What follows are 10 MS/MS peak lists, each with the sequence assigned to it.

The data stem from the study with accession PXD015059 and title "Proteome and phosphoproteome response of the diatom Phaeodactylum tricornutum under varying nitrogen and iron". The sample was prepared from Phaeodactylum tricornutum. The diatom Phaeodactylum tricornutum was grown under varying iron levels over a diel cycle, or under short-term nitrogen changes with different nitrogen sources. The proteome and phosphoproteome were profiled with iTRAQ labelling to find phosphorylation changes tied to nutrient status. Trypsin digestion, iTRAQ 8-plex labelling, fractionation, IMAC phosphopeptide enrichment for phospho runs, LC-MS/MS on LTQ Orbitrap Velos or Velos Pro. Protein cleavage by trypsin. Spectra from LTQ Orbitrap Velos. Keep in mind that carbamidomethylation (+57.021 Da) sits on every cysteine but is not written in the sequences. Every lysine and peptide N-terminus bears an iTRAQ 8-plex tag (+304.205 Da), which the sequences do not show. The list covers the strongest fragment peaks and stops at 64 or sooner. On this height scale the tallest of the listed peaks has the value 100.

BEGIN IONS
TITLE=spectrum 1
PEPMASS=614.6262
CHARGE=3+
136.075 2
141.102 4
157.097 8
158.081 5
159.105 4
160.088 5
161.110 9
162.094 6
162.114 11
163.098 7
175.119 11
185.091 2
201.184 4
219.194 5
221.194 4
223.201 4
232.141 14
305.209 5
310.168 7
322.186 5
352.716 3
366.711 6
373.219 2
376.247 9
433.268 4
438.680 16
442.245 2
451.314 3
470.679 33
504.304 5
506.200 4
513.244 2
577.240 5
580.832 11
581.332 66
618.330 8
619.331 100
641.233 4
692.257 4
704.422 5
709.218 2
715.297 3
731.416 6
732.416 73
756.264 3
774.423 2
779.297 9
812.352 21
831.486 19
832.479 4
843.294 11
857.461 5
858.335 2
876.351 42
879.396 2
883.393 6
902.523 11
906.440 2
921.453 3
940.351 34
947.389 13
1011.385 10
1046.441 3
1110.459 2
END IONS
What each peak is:
175.119: y1 +R
232.141: y2 +G
641.233: y5 +M[Oxidation]M[Oxidation]D
756.264: y6 +D
843.294: y7 +S
940.351: y8 +P
470.679: y8++
1011.385: y9 +A
506.200: y9++
1110.459: y10 +V
376.247: b1 +A
433.268: b2 +G
504.304: b3 +A
619.331: b4 +D
732.416: b5 +I
831.486: b6 +V
902.523: b7 +A
577.240: y5-CH4SO
779.297: y7-CH4SO
876.351: y8-CH4SO
438.680: y8-CH4SO++
947.389: y9-CH4SO
704.422: a5
157.097: int PS-CO
185.091: int PS
709.218: int PSDM[Oxidation]M[Oxidation]D
Peptide candidates:
1. AGADIVAPSDM[Oxidation]M[Oxidation]DGR (0.99)

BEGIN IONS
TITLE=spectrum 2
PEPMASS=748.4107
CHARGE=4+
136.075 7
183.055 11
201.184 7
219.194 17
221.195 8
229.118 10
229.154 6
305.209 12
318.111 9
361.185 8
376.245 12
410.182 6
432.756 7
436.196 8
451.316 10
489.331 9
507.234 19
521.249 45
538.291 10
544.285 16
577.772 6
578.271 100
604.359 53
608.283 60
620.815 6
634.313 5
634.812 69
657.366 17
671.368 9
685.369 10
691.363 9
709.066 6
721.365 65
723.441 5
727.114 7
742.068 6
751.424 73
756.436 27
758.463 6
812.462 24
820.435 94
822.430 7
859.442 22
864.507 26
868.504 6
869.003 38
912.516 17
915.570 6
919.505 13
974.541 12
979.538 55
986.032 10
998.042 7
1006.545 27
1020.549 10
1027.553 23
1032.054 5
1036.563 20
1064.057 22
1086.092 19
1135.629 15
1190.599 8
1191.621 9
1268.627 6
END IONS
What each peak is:
436.196: y3 +M[Oxidation]NR
507.234: y4 +A
608.283: y5 +T
721.365: y6 +L
361.185: y6++
820.435: y7 +V
919.505: y8 +V
1020.549: y9 +T
1006.545: y15++
671.368: y15+++
1064.057: y16++ +D
376.245: b1 +A
489.331: b2 +L
604.359: b3 +D
751.424: b4 +F
864.507: b5 +I
979.538: b6 +D
1191.621: b8 +PD
812.462: b9++ +K
869.003: b10++ +L
912.516: b11++ +S
986.032: b12++ +M[Oxidation]
1036.563: b13++ +T
1086.092: b14++ +V
1135.629: b15++ +V
544.285: y5-CH4SO
657.366: y6-CH4SO
756.436: y7-CH4SO
974.541: y15-CH4SO++
998.042: y15-NH3++
1032.054: y16-CH4SO++
1027.553: b13-H2O++
229.118: int LD
Peptide candidates:
1. ALDFIDPDKLSM[Oxidation]TVVLTAM[Oxidation]NR (0.99)

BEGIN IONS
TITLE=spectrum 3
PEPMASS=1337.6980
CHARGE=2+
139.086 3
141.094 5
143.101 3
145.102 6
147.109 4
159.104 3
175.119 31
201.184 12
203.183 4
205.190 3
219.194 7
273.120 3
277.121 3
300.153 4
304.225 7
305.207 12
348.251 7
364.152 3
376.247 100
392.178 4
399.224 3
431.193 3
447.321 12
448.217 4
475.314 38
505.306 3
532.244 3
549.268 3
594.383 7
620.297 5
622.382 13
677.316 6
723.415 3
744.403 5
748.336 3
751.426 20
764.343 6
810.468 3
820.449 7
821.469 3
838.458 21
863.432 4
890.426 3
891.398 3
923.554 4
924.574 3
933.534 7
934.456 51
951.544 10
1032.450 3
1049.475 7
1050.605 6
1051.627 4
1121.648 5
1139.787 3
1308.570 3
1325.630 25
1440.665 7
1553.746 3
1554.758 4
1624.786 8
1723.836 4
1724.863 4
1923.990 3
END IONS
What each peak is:
175.119: y1 +R
448.217: y4 +GTD
549.268: y5 +T
620.297: y6 +A
677.316: y7 +G
764.343: y8 +S
863.432: y9 +V
934.456: y10 +A
1049.475: y11 +D
1325.630: y13 +YI
1440.665: y14 +D
1553.746: y15 +I
1624.786: y16 +A
1723.836: y17 +V
1923.990: y19 +SL
376.247: b1 +A
475.314: b2 +V
622.382: b3 +F
751.426: b4 +E
838.458: b5 +S
951.544: b6 +L
1050.605: b7 +V
1121.648: b8 +A
273.120: y2-NH3
431.193: y4-NH3
532.244: y5-NH3
1032.450: y11-NH3
820.449: b5-H2O
933.534: b6-H2O
348.251: a1
447.321: a2
594.383: a3
810.468: a5
923.554: a6
300.153: int AID
364.152: int FES
392.178: int IDY
399.224: int VAID
1554.758: y15 isotope
Peptide candidates:
1. AVFESLVAIDYIDAVSGATGTDR (0.99)

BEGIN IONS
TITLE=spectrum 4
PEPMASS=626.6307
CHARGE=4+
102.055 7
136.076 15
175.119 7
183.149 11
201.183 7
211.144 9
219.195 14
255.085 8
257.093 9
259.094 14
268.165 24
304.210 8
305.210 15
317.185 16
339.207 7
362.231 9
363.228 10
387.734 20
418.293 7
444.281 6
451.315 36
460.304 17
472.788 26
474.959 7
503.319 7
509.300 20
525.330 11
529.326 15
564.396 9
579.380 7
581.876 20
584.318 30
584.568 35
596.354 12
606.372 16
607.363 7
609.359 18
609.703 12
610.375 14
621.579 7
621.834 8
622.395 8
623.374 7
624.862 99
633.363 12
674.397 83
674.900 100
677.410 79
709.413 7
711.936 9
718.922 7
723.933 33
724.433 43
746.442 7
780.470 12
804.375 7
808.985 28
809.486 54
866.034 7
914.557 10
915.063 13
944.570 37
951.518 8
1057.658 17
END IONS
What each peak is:
175.119: y1 +R
304.210: y2++ +K
503.319: y6++
596.354: y8++ +AD
624.862: y9++ +G
674.397: y10++ +V
723.933: y11++ +V
780.470: y12++ +L
808.985: y13++ +G
609.703: y15+++ +PL
606.372: b3 +STL
677.410: b4 +A
944.570: b7 +PLG
1057.658: b8 +L
268.165: int PLG
102.055: imm. E
305.210: tag ion
674.900: y10++ isotope
724.433: y11++ isotope
Peptide candidates:
1. STLAPLGLVVGADELVGKR (0.99)

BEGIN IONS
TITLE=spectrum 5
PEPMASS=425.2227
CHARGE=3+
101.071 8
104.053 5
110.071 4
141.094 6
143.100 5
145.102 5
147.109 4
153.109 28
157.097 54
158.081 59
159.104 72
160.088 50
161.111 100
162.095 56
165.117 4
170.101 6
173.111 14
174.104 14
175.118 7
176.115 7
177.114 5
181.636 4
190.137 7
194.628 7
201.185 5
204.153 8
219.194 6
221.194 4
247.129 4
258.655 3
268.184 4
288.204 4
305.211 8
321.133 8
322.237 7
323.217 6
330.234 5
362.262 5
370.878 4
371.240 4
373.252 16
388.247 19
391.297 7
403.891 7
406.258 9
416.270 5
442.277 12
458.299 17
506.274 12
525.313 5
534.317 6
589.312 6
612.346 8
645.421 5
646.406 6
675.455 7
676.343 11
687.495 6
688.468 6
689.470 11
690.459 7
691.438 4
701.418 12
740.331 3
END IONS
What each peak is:
175.118: y1 +R
288.204: y2 +L
506.274: y4 +AM[Oxidation]
406.258: b1 +T
534.317: b2 +Q
371.240: y3-CH4SO
442.277: y4-CH4SO
589.312: y5-CH4SO
676.343: y6-CH4SO
403.891: prec-CH4SO+++
101.071: imm. Q
104.053: imm. M
305.211: tag ion
Peptide candidates:
1. TQSM[Oxidation]AM[Oxidation]LR (0.90)

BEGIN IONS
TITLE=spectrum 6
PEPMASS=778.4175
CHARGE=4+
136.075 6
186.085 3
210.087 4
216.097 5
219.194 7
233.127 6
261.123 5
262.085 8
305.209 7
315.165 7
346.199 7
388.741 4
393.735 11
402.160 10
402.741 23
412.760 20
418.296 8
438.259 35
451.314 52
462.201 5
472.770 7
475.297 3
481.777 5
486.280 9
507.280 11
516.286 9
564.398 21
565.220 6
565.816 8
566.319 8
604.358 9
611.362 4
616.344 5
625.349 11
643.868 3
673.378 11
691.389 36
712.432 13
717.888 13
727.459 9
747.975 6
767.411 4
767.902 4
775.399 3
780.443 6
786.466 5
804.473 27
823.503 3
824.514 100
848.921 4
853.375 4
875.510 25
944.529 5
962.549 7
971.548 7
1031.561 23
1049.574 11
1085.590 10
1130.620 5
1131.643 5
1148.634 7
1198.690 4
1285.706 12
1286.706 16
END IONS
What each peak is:
451.314: y1 +K
564.398: y2 +I
727.459: y3 +Y
824.514: y4 +P
412.760: y4++
971.548: y5 +M[Oxidation]
486.280: y5++
1085.590: y6 +N
1285.706: y8 +SL
418.296: b1 +L
604.358: b3 +AD
691.389: b4 +S
804.473: b5 +I
875.510: b6 +A
962.549: b7 +S
1049.574: b8 +S
1148.634: b9 +V
673.378: b4-H2O
786.466: b5-H2O
944.529: b7-H2O
1031.561: b8-H2O
1130.620: b9-H2O
186.085: int NA
216.097: int TN
233.127: int PY-CO
261.123: int PY
262.085: int NM[Oxidation]
315.165: int VTN
402.160: int TNAD
462.201: int SLNM[Oxidation]
136.075: imm. Y
305.209: tag ion
1286.706: y8 isotope
Peptide candidates:
1. LADSIASSVTNADYISLNM[Oxidation]PYIK (0.99)

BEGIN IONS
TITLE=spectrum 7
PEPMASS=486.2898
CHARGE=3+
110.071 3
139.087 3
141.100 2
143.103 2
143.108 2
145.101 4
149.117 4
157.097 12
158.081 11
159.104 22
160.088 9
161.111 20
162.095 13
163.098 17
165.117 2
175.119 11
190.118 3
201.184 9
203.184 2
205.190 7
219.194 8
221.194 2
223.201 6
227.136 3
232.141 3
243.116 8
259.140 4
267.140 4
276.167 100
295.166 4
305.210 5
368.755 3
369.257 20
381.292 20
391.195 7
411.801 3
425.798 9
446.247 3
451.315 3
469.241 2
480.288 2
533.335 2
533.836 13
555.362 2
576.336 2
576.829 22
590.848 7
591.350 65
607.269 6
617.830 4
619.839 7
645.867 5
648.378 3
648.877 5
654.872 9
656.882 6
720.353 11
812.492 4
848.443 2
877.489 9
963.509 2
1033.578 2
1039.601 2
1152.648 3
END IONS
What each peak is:
175.119: y1 +R
276.167: y2 +T
391.195: y3 +D
607.269: y5 +TD
720.353: y6 +I
369.257: b1++ +K
425.798: b2++ +I
533.836: b4++ +TD
591.350: b5++ +D
259.140: y2-NH3
480.288: prec-H2O+++
305.210: tag ion
Peptide candidates:
1. KITDDTR (0.95)

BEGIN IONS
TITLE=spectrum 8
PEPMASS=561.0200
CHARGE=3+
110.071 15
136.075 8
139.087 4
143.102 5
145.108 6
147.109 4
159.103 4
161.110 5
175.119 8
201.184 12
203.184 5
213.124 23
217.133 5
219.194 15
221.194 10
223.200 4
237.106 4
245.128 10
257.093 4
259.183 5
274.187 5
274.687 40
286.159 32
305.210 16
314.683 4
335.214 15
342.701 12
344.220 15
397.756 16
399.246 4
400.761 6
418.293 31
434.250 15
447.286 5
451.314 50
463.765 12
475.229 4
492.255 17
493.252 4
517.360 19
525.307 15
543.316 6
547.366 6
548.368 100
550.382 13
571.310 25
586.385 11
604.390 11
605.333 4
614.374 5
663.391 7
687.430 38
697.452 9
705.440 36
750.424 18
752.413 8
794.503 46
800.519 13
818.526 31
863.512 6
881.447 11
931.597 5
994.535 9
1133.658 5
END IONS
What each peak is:
451.314: y1 +K
548.368: y2 +P
274.687: y2++
663.391: y3 +D
750.424: y4 +S
863.512: y5 +L
418.293: b1 +I
517.360: b2 +V
604.390: b3 +S
705.440: b4 +T
818.526: b5 +I
931.597: b6 +L
1133.658: b8 +SD
586.385: b3-H2O
687.430: b4-H2O
800.519: b5-H2O
305.210: tag ion
Peptide candidates:
1. IVSTILSDPK (0.99)

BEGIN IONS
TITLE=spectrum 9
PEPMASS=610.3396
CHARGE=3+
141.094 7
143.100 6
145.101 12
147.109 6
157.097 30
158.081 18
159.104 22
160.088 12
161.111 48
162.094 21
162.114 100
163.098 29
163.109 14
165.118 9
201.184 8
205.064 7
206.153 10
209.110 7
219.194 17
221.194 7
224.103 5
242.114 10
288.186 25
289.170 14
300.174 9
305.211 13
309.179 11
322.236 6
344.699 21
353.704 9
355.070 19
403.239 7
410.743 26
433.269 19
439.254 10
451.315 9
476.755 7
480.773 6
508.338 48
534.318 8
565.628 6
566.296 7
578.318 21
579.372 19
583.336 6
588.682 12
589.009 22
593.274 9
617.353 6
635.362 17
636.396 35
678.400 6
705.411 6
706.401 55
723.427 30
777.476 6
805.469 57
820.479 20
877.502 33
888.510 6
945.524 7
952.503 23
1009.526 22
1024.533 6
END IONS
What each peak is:
451.315: y1 +K
508.338: y2 +G
579.372: y3 +A
636.396: y4 +G
723.427: y5 +S
820.479: y6 +P
410.743: y6++
877.502: y7 +G
439.254: y7++
1024.533: y8 +M[Oxidation]
433.269: b1 +Q
534.318: b2 +T
635.362: b3 +T
706.401: b4 +A
805.469: b5 +V
952.503: b6 +M[Oxidation]
1009.526: b7 +G
705.411: y5-H2O
353.704: y5-NH3++
617.353: b3-H2O
888.510: b6-CH4SO
945.524: b7-CH4SO
777.476: a5
205.064: int M[Oxidation]G
224.103: int GPS-H2O
242.114: int GPS
305.211: tag ion
Peptide candidates:
1. QTTAVM[Oxidation]GPSGAGK (0.99)

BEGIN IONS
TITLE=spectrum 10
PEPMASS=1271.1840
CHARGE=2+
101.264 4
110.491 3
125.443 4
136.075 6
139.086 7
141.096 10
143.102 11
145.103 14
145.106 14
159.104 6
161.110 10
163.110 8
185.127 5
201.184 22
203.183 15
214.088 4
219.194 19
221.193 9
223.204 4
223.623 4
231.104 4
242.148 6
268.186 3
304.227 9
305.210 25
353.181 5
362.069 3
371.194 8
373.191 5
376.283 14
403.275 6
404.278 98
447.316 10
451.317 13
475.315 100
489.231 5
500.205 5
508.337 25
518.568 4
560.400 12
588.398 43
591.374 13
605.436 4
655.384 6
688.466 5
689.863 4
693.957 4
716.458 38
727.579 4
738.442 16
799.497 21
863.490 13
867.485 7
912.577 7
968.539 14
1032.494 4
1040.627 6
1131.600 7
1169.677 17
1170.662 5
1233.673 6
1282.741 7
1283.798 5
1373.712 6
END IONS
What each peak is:
451.317: y1 +K
508.337: y2 +G
404.278: b1 +V
475.315: b2 +A
588.398: b3 +I
716.458: b4 +Q
863.490: b5 +M[Oxidation]
1233.673: b8 +LQE
591.374: y3-CH4SO
738.442: y4-CH4SO
867.485: y5-CH4SO
1373.712: y9-CH4SO
799.497: b5-CH4SO
912.577: b6-CH4SO
1040.627: b7-CH4SO
1169.677: b8-CH4SO
376.283: a1
447.316: a2
560.400: a3
688.466: a4
185.127: int AI
242.148: int IQ
136.075: imm. Y
305.210: tag ion
Peptide candidates:
1. VAIQM[Oxidation]LQELYTEFM[Oxidation]GK (0.99)